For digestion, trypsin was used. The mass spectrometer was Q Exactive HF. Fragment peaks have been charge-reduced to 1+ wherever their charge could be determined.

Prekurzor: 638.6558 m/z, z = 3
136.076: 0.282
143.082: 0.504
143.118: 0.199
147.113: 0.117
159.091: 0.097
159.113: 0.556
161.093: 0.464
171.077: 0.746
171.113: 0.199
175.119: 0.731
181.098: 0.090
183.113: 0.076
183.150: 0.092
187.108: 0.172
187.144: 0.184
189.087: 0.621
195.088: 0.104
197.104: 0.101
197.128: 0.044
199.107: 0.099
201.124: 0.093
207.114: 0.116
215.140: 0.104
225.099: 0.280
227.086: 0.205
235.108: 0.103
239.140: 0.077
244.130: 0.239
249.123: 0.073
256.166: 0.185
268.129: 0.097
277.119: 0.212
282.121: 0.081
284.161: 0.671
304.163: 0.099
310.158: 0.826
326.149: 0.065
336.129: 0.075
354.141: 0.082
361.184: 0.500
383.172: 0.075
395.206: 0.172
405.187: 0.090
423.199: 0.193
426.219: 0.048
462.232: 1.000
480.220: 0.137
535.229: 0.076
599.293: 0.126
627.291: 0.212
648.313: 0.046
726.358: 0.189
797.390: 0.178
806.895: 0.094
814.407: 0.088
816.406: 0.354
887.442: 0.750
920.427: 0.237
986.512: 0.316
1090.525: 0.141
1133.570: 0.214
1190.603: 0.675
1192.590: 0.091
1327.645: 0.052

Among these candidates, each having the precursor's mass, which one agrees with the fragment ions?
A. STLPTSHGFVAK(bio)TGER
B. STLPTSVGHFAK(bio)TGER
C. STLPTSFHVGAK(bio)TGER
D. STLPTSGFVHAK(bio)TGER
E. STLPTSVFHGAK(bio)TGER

A (STLPTSHGFVAK(bio)TGER). Matched b and y ion counts: 12 for A, 10 for B, 10 for C, 10 for D and 10 for E.

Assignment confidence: 0.90
Fragment ions:
* 175.119 = y1+
* 304.163 = y2+
* 361.184 = y3+
* 181.098 = y3++
* 462.232 = y4+
* 816.406 = y5+
* 887.442 = y6+
* 986.512 = y7+
* 1133.570 = y8+
* 1190.603 = y9+
* 806.895 = y13++
* 189.087 = b2+
* 171.077 = b2-H2O+
* 284.161 = b3-H2O+
* 797.390 = b14-NH3++
* 161.093 = a2+
* 143.118 = int VA-CO
* 171.113 = int VA
* 187.144 = int TL-CO
* 195.088 = int HG
* 197.104 = int SH-CO
* 197.128 = int TL-H2O
* 199.107 = int PT
* 215.140 = int TL
* 225.099 = int SH
* 282.121 = int SHG
* 326.149 = int TSH
* 423.199 = int PTSH
* 426.219 = int AK(bio)
* 480.220 = int PTSHG
* 627.291 = int PTSHGF